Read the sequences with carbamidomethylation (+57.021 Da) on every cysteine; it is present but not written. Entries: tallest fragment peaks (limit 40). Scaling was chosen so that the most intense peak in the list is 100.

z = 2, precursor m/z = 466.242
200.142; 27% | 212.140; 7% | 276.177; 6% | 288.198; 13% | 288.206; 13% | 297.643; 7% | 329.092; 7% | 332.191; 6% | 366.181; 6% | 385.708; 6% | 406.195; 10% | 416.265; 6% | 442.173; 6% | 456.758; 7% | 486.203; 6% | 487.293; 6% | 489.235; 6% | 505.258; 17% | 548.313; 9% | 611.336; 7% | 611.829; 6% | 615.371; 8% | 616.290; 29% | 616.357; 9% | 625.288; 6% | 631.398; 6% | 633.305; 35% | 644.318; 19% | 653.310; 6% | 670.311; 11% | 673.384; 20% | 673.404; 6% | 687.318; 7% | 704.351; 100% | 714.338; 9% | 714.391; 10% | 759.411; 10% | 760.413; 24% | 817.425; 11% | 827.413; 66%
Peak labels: [(200.142, "a(2)"), (288.206, "y(2)"), (505.258, "y(4)"), (616.290, "y(5)-NH3"), (633.305, "y(5)"), (687.318, "y(6)-NH3"), (704.351, "y(6)"), (817.425, "y(7)")]
Candidate peptides:
  NLAQCGIR - 99%
Modifications: only the fixed ones
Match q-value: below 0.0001
Protein: Mannonate dehydratase (uxuA, Q8XEG9)
Position in protein: 91-98
Precursor neutral mass: 930.469 Da
Residues whose order the peaks leave open: C5-G6, I7-R8

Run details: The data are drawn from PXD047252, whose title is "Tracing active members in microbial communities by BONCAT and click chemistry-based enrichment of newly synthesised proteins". The study's record names Saccharomyces cerevisiae and Escherichia coli str. K-12 substr. W3110. Ball-mill lysis, acetone or methanol/chloroform protein extraction, click-chemistry biotin tagging, enrichment on amino acid-blocked streptavidin beads with DTT elution, FASP tryptic digestion; nanoLC timsTOF Pro in PASEF mode. Experimental condition: extract: newly synthesised protein eluate (amino acid-blocked streptavidin beads). Digestion of the proteins employed trypsin. Spectra were acquired on Bruker Daltonics timsTOF series.